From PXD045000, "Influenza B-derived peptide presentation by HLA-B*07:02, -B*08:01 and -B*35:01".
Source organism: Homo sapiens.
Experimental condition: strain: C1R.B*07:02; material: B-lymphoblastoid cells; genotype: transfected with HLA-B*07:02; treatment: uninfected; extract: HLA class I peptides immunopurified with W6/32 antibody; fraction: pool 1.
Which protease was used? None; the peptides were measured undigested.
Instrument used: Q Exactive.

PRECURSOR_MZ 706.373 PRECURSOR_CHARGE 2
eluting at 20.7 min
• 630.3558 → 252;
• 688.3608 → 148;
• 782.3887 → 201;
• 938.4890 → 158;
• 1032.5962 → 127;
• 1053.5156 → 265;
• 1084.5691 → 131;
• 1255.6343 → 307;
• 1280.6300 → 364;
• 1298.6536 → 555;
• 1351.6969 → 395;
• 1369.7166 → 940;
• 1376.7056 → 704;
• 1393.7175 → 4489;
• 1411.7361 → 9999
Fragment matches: y(5) at 630.3558; y(10) at 1255.6343; b(6) at 782.3887; b(7) at 938.4890; b(8) at 1053.5156; parent at 1411.7361
What it could be:
1. RPREQDRDVQL | very likely, 90%
Chemical formula: C57H98N22O20
Monoisotopic mass: 1410.7328 Da
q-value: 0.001
Protein: tRNA 2'-phosphotransferase 1 (TRPT1, Q86TN4)
Protein positions: 21-31
Species: Homo sapiens
Measured neutral mass: 1410.731 Da